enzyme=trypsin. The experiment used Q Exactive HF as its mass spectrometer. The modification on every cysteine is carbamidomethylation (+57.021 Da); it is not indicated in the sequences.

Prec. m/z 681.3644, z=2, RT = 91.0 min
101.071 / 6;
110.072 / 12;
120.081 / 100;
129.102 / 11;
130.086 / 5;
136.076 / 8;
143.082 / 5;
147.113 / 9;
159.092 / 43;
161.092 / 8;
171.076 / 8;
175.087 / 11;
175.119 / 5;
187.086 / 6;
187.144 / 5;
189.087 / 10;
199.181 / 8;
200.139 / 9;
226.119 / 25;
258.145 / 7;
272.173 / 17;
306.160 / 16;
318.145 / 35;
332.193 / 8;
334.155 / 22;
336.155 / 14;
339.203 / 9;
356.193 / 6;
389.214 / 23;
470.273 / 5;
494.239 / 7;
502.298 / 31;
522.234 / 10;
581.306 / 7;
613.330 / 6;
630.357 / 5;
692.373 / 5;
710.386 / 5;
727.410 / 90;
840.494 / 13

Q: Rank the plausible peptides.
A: TSFWIPQLGGQK
Estimated probability: 99%

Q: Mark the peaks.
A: imm. F = 120.081; y7 = 727.410; imm. W = 159.092; b3-H2O = 318.145; y5 = 502.298; internal-PQ = 226.119; y4 = 389.214; internal-FW = 334.155; internal-FW-CO = 306.160; b3 = 336.155; y8 = 840.494; y1-H2O = 129.102; b2 = 189.087; b4 = 522.234; internal-IPQ = 339.203; y1 = 147.113; a2 = 161.092; b2-H2O = 171.076; y3 = 332.193; internal-PQLGGQ = 581.306; a4 = 494.239; y2-NH3 = 258.145; internal-QLGG = 356.193; imm. Q = 101.071; y6-NH3 = 613.330; y7-NH3 = 710.386; y6 = 630.357; y1-NH3 = 130.086

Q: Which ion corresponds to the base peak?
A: m/z 120.081 represents imm. F, namely the immonium ion of phenylalanine.

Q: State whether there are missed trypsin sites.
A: There are none.

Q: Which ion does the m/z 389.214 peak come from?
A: m/z 389.214, ion y4, the last 4 residues (GGQK), charge 1+.

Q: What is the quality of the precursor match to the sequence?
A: Against the calculated m/z of 681.3642, the error is +0.2 ppm.